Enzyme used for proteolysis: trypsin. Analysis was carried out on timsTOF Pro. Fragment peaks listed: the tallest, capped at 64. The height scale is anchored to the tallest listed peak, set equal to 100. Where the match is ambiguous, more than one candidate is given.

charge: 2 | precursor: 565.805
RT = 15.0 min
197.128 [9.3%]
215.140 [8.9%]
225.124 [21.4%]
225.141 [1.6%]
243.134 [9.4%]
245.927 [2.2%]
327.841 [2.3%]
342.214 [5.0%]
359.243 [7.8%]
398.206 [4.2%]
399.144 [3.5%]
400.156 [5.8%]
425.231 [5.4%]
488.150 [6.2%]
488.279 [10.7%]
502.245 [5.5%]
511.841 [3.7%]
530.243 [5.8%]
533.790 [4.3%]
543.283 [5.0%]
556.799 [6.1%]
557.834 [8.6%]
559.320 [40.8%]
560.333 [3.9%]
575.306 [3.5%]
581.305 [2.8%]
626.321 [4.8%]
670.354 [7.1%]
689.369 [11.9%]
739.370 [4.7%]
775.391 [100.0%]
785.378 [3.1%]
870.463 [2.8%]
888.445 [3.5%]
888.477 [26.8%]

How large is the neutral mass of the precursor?
From (m/z − 1.00728) × 2 we get 1129.595 Da.

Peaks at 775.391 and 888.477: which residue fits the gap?
The residue matching the gap of 113.086 is leucine or isoleucine (L/I), residue mass 113.084.

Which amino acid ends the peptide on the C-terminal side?
R (arginine).

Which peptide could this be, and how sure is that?
ELLSEAEIAR [0.99]

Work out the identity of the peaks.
{"359.243": "y(3) +IAR", "488.279": "y(4) +E", "559.320": "y(5) +A", "775.391": "y(7) +SE", "888.477": "y(8) +L", "243.134": "b(2) +EL", "342.214": "y(3)-NH3", "670.354": "y(6)-H2O", "870.463": "y(8)-H2O", "225.124": "b(2)-H2O", "215.140": "a(2)", "556.799": "parent-H2O++"}

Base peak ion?
It is y(7) at m/z 775.391: the last 7 residues (SEAEIAR), charge 1+.